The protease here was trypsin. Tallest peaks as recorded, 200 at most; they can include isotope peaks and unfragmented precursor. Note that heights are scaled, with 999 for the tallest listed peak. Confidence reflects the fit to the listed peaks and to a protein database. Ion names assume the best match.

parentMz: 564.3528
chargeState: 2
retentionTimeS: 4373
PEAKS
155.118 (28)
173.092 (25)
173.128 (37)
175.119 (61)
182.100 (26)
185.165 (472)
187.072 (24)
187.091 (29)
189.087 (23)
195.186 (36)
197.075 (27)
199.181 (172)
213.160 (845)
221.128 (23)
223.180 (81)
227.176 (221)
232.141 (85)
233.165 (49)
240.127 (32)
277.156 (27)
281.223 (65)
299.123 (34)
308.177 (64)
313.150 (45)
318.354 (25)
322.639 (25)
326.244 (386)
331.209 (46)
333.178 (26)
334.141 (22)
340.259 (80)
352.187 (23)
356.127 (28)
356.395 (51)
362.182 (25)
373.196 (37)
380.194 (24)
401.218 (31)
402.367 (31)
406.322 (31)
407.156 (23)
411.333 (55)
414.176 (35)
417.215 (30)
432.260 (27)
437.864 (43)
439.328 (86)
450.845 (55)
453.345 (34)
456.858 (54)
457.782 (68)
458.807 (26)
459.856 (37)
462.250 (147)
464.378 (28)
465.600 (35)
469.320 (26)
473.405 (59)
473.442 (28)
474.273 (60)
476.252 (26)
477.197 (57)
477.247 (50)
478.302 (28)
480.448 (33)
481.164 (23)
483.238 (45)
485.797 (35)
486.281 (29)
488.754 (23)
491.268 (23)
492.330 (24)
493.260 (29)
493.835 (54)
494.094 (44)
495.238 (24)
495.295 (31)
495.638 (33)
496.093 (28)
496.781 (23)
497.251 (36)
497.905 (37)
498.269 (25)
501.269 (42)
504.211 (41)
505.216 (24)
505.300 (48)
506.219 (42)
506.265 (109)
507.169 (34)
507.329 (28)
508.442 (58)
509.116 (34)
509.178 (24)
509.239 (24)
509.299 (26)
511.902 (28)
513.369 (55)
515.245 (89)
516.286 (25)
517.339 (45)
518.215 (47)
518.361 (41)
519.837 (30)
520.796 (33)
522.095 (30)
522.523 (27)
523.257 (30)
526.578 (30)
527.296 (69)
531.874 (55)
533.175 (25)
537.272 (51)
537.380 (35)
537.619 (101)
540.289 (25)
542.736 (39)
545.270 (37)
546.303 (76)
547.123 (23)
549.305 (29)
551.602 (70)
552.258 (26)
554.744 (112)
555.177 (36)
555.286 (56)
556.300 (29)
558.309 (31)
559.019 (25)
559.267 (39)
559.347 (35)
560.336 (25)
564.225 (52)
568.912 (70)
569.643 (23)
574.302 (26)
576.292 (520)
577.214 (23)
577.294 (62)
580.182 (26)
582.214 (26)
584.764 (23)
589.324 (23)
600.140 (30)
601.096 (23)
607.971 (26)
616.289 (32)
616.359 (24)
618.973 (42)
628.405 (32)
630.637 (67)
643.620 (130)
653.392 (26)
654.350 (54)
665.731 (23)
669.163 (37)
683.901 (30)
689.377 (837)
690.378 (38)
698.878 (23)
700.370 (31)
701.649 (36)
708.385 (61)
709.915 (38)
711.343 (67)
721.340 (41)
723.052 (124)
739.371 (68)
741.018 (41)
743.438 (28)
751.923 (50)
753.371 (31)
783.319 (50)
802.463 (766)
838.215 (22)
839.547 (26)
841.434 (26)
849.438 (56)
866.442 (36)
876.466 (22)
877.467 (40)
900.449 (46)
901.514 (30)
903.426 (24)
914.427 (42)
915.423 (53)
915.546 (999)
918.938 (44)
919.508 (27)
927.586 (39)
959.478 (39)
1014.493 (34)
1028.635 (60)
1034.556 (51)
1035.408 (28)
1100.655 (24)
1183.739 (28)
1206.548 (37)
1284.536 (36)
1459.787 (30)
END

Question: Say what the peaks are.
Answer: 175.119 y1 +R | 232.141 y2 +G | 331.209 y3 +V | 462.250 y4 +M | 576.292 y5 +N | 689.377 y6 +L | 802.463 y7 +L | 915.546 y8 +L | 1028.635 y9 +L | 213.160 b2 +VL | 326.244 b3 +L | 439.328 b4 +L | 559.267 y5-NH3 | 185.165 a2 | 411.333 a4 | 199.181 LL-CO internal | 227.176 LL internal | 340.259 LLL internal | 453.345 LLLL internal | 577.294 y5 isotope | 690.378 y6 isotope

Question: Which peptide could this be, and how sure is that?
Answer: {"VLLLLNMVGR": "secure, 99%"}